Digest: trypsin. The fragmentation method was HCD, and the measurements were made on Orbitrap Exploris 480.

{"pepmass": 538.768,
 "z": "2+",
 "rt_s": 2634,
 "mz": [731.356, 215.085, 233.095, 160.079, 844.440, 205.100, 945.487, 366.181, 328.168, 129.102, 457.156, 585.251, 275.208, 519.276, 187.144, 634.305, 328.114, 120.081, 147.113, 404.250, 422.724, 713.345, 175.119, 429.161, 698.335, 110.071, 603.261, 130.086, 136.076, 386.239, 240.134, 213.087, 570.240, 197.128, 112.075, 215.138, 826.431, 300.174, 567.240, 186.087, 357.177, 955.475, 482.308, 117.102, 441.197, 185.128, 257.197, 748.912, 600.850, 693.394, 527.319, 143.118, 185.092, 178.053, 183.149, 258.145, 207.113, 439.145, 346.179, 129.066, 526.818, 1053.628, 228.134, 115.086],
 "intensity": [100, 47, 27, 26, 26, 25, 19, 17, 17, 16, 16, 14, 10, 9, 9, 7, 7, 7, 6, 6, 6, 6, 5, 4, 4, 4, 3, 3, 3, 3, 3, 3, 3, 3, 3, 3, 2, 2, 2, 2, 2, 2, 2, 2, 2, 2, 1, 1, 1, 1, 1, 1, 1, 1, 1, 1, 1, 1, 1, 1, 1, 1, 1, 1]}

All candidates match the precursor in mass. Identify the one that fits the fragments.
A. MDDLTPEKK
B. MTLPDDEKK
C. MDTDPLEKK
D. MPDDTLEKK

Final answer: B, MTLPDDEKK. A count of matched b and y ions gives 4 for A, 12 for B, 4 for C and 4 for D.

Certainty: confident, 99%
Fragment ions:
147.11  y1
275.21  y2
404.25  y3
519.28  y4
634.31  y5
731.36  y6
366.18  y6 2+
844.44  y7
422.72  y7 2+
945.49  y8
233.10  b2
346.18  b3
129.10  y1-H2O
130.09  y1-NH3
257.20  y2-H2O
386.24  y3-H2O
713.35  y6-H2O
357.18  y6-H2O 2+
826.43  y7-H2O
215.09  b2-H2O
328.17  b3-H2O
205.10  a2
185.09  PD-CO internal
187.14  TL-CO internal
197.13  TL-H2O internal
213.09  PD internal
215.14  TL internal
240.13  EK-H2O internal
258.15  EK internal
328.11  PDD internal
441.20  LPDD internal
457.16  PDDE internal
585.25  PDDEK internal